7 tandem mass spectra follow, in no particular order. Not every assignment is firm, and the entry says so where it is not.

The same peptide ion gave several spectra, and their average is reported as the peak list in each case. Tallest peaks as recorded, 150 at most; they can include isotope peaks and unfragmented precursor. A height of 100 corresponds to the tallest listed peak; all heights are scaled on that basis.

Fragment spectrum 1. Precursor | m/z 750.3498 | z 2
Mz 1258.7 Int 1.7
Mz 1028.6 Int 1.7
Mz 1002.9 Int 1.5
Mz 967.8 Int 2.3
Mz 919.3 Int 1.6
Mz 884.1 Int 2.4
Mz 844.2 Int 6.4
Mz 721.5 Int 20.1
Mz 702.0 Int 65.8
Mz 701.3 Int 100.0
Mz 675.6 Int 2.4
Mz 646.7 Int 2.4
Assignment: KLSC(cam)S(ph)DGAILNNK - 0.30 or KLS(ph)C(cam)SDGAILNNK - 0.30
The peaks do not settle the modification site.
Identified fragments (top candidate): 701.3 -> prec-H3PO4++

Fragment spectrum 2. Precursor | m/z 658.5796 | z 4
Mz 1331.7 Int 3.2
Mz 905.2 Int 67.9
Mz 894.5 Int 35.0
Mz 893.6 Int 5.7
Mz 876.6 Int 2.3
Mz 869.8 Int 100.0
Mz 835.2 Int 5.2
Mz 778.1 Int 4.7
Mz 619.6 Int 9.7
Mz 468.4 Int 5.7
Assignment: RLSVS(ph)AEAYGDWNKKIDNFIPK - 0.30 or RLS(ph)VSAEAYGDWNKKIDNFIPK - 0.30
The peaks do not settle the modification site.
Identified fragments (top candidate): 869.8 -> y14++ | 905.2 -> y15++ | 894.5 -> b8 | 468.4 -> y11+++ | 893.6 -> b15++ | 876.6 -> b8-H2O

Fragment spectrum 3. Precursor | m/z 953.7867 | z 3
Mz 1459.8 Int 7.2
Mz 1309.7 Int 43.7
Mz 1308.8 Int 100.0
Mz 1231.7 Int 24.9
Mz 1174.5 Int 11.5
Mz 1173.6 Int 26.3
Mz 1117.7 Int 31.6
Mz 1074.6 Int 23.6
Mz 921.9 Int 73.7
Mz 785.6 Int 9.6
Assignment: INS(ph)NHSNNIVLNDLNNSMNSLNIPK - 0.45 or INSNHS(ph)NNIVLNDLNNSMNSLNIPK - 0.45
The peaks do not settle the modification site.
Identified fragments (top candidate): 1308.8 -> b23++ | 1117.7 -> y10 | 1173.6 -> b10 | 1231.7 -> y11 | 1074.6 -> b9 | 1174.5 -> b10 isotope | 785.6 -> y7 | 1459.8 -> y13

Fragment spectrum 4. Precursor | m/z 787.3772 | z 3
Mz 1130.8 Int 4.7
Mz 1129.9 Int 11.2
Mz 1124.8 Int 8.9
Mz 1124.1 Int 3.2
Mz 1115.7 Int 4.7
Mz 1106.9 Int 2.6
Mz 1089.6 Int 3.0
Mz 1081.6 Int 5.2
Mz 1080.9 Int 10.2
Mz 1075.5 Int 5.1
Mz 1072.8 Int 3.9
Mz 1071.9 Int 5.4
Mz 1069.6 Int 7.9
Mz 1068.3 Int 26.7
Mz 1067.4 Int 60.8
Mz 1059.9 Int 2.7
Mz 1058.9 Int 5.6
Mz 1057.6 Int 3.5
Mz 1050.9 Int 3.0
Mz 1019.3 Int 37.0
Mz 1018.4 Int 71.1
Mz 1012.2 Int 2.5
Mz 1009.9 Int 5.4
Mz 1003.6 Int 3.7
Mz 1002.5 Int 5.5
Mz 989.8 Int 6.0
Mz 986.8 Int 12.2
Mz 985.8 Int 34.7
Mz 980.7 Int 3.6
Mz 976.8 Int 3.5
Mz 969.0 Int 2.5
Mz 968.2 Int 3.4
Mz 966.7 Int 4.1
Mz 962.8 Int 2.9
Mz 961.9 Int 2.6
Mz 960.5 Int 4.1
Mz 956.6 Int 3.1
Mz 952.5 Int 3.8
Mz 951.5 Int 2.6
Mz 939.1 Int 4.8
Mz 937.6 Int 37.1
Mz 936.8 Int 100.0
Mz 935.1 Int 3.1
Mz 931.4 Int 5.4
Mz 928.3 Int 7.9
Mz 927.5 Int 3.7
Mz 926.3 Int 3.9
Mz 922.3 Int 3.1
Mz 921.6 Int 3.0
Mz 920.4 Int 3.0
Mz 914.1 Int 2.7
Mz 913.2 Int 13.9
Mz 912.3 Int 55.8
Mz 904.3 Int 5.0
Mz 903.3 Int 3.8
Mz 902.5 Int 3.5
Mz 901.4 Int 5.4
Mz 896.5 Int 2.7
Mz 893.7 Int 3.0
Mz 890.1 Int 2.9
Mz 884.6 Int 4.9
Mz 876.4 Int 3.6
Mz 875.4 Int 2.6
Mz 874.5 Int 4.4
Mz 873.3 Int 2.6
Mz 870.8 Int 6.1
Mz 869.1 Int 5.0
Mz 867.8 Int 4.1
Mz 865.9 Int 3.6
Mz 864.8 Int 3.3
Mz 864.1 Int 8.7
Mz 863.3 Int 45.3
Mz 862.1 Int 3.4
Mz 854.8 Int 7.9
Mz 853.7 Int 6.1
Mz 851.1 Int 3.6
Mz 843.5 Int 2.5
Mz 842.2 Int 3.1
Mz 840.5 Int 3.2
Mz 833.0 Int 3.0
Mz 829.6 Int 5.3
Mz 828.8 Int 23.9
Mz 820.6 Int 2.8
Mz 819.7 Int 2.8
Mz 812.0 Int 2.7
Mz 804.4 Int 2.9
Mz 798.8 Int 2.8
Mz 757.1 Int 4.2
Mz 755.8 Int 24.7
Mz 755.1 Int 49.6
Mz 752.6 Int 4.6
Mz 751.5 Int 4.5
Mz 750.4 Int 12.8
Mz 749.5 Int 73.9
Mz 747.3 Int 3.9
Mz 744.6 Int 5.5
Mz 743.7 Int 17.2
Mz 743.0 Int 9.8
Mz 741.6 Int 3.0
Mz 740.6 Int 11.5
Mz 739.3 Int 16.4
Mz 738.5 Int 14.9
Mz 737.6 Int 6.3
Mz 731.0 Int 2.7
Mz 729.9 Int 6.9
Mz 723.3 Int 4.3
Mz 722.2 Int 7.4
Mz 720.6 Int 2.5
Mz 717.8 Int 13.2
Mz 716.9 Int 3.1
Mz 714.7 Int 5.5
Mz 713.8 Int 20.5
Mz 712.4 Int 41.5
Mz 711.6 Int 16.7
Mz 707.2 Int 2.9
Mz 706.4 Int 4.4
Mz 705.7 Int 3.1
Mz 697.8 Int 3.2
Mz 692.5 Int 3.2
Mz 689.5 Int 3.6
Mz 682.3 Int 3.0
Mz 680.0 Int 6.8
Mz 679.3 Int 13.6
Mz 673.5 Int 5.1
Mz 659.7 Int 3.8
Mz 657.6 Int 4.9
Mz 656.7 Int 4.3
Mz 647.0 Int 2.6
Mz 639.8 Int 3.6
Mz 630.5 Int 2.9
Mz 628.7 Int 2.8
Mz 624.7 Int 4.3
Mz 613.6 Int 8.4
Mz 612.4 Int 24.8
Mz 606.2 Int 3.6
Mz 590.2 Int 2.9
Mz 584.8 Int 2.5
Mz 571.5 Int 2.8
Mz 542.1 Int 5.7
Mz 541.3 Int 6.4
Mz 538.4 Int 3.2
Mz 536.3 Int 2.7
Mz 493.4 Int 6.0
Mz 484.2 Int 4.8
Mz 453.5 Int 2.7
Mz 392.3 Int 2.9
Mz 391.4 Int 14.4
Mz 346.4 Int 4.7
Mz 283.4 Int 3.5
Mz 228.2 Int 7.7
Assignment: INYFS(ph)DDNTEDIIKPLNLR - 0.98
Identified fragments: 936.8 -> y16-H3PO4++ | 1018.4 -> y17-H3PO4++ | 1067.4 -> y17++ | 912.3 -> y15++ | 755.1 -> prec-H3PO4+++ | 863.3 -> y15-H3PO4++ | 985.8 -> y16++ | 612.4 -> y5 | 828.8 -> y14++ | 713.8 -> y12++ | 391.4 -> b3 | 740.6 -> y6 | 613.6 -> y5 isotope | 228.2 -> b2 | 1081.6 -> y9 | 966.7 -> y8 | 741.6 -> y6 isotope | 392.3 -> b3 isotope

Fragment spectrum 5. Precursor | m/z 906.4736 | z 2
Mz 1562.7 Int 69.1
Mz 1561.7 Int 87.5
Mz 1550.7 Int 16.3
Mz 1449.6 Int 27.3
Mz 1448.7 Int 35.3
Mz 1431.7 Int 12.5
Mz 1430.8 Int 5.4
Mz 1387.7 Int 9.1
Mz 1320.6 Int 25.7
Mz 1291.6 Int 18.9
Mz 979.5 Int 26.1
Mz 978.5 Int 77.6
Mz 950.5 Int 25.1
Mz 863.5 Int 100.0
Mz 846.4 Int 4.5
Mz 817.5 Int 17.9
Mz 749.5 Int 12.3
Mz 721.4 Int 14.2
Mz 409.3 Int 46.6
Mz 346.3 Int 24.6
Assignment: HLLENNIDNNIIFSR - 0.99
Identified fragments: 863.5 -> y7 | 1561.7 -> y13 | 978.5 -> y8 | 1562.7 -> y13 isotope | 409.3 -> y3 | 1448.7 -> y12 | 1449.6 -> y12 isotope | 979.5 -> y8 isotope | 346.3 -> b3-H2O | 817.5 -> b7-NH3 | 1550.7 -> b13 | 721.4 -> b6 | 1431.7 -> y12-NH3 | 749.5 -> y6 | 1430.8 -> y12-H2O | 846.4 -> y7-NH3

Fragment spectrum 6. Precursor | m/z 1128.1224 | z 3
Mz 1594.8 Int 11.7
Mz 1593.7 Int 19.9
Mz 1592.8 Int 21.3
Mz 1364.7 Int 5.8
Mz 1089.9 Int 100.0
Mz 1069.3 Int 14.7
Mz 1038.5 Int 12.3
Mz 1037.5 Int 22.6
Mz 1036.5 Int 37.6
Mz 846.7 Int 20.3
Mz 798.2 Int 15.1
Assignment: KNVKDDGNNS(ph)S(ph)ENEVGGNNDVSSLNNDC(cam)VK - 0.50
Identified fragments: 1036.5 -> y9 | 1037.5 -> y9 isotope | 1592.8 -> y15 | 846.7 -> y16++ or b14++ | 1364.7 -> y12

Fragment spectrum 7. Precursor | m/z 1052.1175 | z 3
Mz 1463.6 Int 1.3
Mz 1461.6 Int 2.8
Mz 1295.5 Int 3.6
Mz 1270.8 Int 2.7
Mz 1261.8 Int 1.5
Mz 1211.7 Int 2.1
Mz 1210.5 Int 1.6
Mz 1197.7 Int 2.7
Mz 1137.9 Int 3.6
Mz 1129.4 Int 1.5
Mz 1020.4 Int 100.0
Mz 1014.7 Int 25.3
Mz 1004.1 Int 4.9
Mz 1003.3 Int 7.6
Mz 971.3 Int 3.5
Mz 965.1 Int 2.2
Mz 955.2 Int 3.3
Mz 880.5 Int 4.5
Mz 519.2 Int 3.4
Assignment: VNS(ph)VQTQKSQDGNKVHNSQDDMDNEEK - 0.40 or VNSVQTQKS(ph)QDGNKVHNSQDDMDNEEK - 0.25 or VNSVQT(ph)QKSQDGNKVHNSQDDMDNEEK - 0.20
The peaks do not settle the modification site.
Identified fragments (top candidate): 880.5 -> y7 | 1295.5 -> b11 | 1137.9 -> b20++ | 519.2 -> y4 | 1461.6 -> y12 | 1197.7 -> b11-H3PO4 | 1210.5 -> y10

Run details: The sample comes from Plasmodium falciparum. How were the ions fragmented? By CID. Fragments were measured at unit resolution, so match them within 0.5 m/z.